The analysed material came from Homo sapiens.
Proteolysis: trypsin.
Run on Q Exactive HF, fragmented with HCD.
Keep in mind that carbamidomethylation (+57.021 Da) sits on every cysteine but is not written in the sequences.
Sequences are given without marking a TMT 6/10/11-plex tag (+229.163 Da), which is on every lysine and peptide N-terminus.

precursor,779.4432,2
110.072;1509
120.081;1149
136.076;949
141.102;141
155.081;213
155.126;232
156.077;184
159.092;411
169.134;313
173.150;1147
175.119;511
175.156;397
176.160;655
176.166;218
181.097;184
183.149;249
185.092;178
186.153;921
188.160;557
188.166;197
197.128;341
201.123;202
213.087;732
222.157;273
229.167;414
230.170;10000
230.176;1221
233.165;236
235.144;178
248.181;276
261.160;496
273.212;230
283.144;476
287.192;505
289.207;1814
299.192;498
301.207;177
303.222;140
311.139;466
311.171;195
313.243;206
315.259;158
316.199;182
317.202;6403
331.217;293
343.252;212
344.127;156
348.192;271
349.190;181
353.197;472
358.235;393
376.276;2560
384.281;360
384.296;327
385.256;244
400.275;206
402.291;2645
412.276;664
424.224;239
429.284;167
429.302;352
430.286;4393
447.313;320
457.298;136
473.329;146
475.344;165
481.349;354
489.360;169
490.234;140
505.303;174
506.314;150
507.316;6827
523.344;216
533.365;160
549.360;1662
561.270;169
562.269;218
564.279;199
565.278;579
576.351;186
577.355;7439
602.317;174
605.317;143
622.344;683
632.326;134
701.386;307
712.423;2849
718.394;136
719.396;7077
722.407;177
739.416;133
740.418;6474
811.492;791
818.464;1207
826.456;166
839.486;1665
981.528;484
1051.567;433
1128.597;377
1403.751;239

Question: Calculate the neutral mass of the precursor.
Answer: M = (m/z − 1.00728) × 2 = 1556.872 Da.

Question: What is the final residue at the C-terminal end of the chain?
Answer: K, lysine.

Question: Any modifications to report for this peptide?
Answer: No, there is none to report.

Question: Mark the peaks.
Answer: 230.170 whole tag; 577.355 b(3); 719.396 y(4); 507.316 y(2); 740.418 b(4); 317.202 b(1); 430.286 b(2); 712.423 a(4); 402.291 a(2); 376.276 y(1); 289.207 a(1); 839.486 b(5); 549.360 a(3); 818.464 y(5); 120.081 immonium F; 136.076 immonium Y; 811.492 a(5); 213.087 PD internal; 622.344 y(3); 412.276 b(2)-H2O; 261.160 IF internal; 981.528 y(6); 283.144 FY-CO internal; 311.139 FY internal; 1051.567 b(7); 1128.597 y(7); 197.128 VP internal; 169.134 VP-CO internal; 701.386 y(4)-H2O; 424.224 IFY internal; 233.165 IF-CO internal; 185.092 PD-CO internal; 722.407 b(4)-H2O; 344.127 PDM internal; 605.317 y(3)-NH3

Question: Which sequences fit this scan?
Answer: SIFYVPDMK
Reliability: 99%